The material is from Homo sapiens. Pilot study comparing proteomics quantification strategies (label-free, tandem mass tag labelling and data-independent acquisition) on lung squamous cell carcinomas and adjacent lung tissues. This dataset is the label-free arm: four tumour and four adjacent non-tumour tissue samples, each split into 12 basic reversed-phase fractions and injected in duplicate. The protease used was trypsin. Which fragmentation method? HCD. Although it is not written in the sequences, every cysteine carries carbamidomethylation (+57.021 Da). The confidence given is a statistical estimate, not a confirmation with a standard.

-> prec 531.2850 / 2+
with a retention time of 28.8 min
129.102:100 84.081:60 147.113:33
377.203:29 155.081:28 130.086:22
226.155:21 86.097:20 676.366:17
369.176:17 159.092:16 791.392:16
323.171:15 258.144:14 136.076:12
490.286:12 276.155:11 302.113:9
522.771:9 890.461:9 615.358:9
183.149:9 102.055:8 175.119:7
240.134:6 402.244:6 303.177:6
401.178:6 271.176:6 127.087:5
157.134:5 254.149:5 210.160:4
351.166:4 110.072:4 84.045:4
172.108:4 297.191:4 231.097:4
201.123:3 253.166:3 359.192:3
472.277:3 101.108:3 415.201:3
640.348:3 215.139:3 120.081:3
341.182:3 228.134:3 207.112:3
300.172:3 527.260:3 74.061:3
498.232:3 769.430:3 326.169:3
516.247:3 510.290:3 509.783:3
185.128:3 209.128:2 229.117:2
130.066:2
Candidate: [Carbamyl]-KVDWLTEK, 99%
Measured neutral mass: 1060.555 Da
Explained peaks: 147.113: y1 | 276.155: y2 | 377.203: y3 | 490.286: y4 | 676.366: y5 | 791.392: y6 | 890.461: y7 | 172.108: b1 | 271.176: b2 | 129.102: y1-H2O | 130.086: y1-NH3 | 258.144: y2-H2O | 359.192: y3-H2O | 472.277: y4-H2O | 253.166: b2-H2O | 254.149: b2-NH3 | 369.176: b3-NH3 | 522.771: parent-NH3++ | 516.247: internal DWLT | 74.061: imm(T) | 84.045: imm(E-H2O) | 84.081: imm(K-NH3) | 86.097: imm(L/I) | 101.108: imm(K) | 102.055: imm(E) | 159.092: imm(W)